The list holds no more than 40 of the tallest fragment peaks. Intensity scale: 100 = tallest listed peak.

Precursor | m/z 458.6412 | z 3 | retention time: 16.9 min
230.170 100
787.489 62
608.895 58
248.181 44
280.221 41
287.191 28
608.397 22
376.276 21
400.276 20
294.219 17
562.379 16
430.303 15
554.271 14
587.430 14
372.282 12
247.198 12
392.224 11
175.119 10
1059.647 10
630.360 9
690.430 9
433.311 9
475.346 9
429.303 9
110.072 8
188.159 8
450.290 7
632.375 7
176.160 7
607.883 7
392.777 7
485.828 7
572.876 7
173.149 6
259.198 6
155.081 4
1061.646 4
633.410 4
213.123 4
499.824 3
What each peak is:
cleaved tag 230.170
y6 787.489
y1 376.276
b1(2+) 294.219
y3 562.379
b1 587.430
y5 690.430
y2 475.346
b5(2+) 450.290
y4 633.410
b6(2+) 499.824
Call: (tmt)-K(tmt)PGASVK(tmt) (99%)
Modified residues: a TMT 6/10/11-plex tag on the N-terminus, a TMT 6/10/11-plex tag on K1 and a TMT 6/10/11-plex tag on K7
Chemical formula: C54[13C]12H115N12[15N]3O15
Calculated monoisotopic mass: 1372.9011 Da
Mass error: +0.5 ppm
Share of listed intensity explained: 39%
Bonds covered: 6 of 6
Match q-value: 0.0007
Order not fixed by the main ion series: none

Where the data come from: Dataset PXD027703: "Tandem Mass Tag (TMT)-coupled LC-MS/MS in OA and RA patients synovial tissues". Sample origin: Homo sapiens. The sample: run type: fraction series; material: synovial tissue; mixed groups: rheumatoid arthritis pools and osteoarthritis pools; extract: high pH reversed-phase peptide fraction. Digested with trypsin. Peptides were fragmented with HCD and the spectra were recorded on Q Exactive.